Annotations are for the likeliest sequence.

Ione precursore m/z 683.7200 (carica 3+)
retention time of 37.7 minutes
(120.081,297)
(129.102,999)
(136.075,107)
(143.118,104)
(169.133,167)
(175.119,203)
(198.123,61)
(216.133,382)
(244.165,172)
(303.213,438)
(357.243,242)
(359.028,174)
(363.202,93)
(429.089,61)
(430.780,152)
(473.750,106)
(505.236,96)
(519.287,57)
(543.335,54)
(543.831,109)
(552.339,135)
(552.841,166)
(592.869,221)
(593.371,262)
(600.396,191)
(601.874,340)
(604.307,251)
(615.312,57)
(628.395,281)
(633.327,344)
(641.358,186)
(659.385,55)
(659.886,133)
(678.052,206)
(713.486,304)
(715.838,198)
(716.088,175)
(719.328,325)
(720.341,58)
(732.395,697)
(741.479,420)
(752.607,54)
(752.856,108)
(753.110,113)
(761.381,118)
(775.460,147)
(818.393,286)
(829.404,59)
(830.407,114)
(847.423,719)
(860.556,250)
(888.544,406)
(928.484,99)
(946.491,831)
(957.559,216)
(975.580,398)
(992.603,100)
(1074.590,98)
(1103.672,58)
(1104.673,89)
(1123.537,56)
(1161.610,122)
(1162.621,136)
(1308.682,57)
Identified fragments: {"303.213": "y2 +RK", "519.287": "y4 +TD", "633.327": "y5 +N", "732.395": "y6 +V", "847.423": "y7 +D", "946.491": "y8 +V", "473.750": "y8^2", "1074.590": "y9 +K", "1161.610": "y10 +S", "1308.682": "y11 +F", "628.395": "b5", "741.479": "b6 +I", "888.544": "b7 +F", "975.580": "b8 +S", "1103.672": "b9 +K", "552.339": "b9^2", "601.874": "b10^2 +V", "659.385": "b11^2 +D", "129.102": "y1-H2O", "615.312": "y5-H2O", "829.404": "y7-H2O", "928.484": "y8-H2O", "957.559": "b8-H2O", "543.335": "b9-H2O^2", "543.831": "b9-NH3^2", "592.869": "b10-H2O^2", "600.396": "a5", "713.486": "a6", "860.556": "a7", "678.052": "precursor-NH3^3", "198.123": "internal SK-H2O", "216.133": "internal SK", "363.202": "internal FSK", "120.081": "imm. F", "552.841": "b9^2 M+1", "593.371": "b10-H2O^2 M+1", "1162.621": "y10 M+1"}
Proposed peptides:
1. RKLMVIFSKVDVNTDRK	high
Elemental formula: C90H157N27O25S
Precursor error: -8.9 ppm
Explained intensity: 71%
Backbone bonds with an ion: 10 of 16
Organism: Homo sapiens

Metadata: Organism: Homo sapiens. Protease for the digest: trypsin. The method of fragmentation was HCD.